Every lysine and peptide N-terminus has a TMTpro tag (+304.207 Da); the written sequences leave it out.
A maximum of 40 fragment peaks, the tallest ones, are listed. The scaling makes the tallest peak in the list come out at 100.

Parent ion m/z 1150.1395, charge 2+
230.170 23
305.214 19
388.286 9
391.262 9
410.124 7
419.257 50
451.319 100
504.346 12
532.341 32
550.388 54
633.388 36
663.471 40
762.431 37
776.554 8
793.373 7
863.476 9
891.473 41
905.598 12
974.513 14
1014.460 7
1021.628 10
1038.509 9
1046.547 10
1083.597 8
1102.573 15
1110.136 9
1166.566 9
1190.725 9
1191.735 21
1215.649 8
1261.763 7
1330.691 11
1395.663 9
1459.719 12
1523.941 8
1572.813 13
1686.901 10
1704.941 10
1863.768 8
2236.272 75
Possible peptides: {"NLTEEM(ox)AGLDEIIVK": "confident"}
Chemical formula: C88[13C]14H173N19[15N]4O33S
Calculated mass: 2298.2638 Da
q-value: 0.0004
Protein: Myosin-7 (Myh7, Q91Z83)
Organism: Mus musculus
Precursor neutral mass: 2298.264 Da
Ions assigned: {"whole tag": 305.214, "a1": 391.262, "b1": 419.257, "y1": 451.319, "a2": 504.346, "b2": 532.341, "y2": 550.388, "b3": 633.388, "y3": 663.471, "b4": 762.431, "y4": 776.554, "a5": 863.476, "b5": 891.473, "y5": 905.598, "b6-64": 974.513, "b6": 1038.509, "b8-64": 1102.573, "b8": 1166.566, "y8": 1190.725, "b9-64": 1215.649, "y9": 1261.763, "b11-64": 1459.719, "b12-64": 1572.813}

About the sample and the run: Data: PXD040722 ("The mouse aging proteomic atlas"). Material from Mus musculus was analysed. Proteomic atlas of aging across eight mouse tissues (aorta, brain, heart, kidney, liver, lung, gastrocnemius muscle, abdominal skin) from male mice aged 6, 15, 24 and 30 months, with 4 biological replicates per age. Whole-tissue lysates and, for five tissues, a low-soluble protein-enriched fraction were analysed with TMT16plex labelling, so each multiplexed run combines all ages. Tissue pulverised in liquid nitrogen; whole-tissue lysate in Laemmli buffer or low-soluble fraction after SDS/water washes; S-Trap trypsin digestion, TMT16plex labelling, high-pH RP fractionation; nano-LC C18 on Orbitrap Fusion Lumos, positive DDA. Conditions of this sample: strain: C57BL/6J; genotype: wild type; mixed in run: ages 6, 15, 24 and 30 months. The peptides result from digestion with trypsin. The data come from Orbitrap Fusion Lumos.